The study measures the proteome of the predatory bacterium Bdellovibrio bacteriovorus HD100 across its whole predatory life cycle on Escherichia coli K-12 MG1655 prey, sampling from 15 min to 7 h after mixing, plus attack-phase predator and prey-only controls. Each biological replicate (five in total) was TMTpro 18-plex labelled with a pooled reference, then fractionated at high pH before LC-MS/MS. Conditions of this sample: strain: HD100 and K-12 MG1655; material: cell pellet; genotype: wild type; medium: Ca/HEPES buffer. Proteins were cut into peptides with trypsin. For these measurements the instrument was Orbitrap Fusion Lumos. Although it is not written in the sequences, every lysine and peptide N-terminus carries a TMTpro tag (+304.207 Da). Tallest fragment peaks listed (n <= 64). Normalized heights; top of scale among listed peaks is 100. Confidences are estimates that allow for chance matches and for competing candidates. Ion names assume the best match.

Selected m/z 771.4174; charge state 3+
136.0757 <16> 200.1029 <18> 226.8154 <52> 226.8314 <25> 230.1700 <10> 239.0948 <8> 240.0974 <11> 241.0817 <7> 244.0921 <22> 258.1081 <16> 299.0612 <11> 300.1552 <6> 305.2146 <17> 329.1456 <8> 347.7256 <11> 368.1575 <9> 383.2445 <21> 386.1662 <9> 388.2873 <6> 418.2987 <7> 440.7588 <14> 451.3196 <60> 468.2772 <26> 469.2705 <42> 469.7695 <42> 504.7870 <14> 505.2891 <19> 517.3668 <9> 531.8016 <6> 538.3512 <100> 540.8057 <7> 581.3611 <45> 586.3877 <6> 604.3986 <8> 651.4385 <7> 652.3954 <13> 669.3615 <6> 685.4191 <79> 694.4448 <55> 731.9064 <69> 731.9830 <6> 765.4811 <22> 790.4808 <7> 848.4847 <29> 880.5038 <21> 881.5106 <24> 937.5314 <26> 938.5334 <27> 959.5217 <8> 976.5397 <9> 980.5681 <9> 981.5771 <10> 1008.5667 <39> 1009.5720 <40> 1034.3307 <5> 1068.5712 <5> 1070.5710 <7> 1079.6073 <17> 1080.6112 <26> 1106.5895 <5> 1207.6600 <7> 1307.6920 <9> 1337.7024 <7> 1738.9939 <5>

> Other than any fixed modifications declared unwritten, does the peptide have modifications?
Modifications to report: none.

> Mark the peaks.
451.32,y1 +K
538.35,y2 +S
685.42,y3 +F
848.48,y4 +Y
976.54,y5 +Q
468.28,b1 +Y
581.36,b2 +L
694.44,b3 +L
765.48,b4 +A
880.50,b5 +D
937.53,b6 +G
1008.57,b7 +A
1079.61,b8 +A
1207.66,b9 +Q
959.52,y5-NH3
980.57,a7
200.10,AQ internal
240.10,QE-H2O internal
244.09,ADG internal
258.11,QE internal
300.16,LAD internal
329.15,AQE internal
368.16,QEQ-H2O internal
386.17,QEQ internal
136.08,imm(Y)
305.21,intact tag
938.53,b6 13C
981.58,a7 13C
1009.57,b7 13C

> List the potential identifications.
YLLADGAAQEQYFSK
Posterior probability: 99%

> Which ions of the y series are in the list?
y1, y2, y3, y4 and y5.

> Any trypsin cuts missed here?
No missed cleavages.

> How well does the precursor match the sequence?
Calculated m/z: 771.4188; error: -1.8 ppm.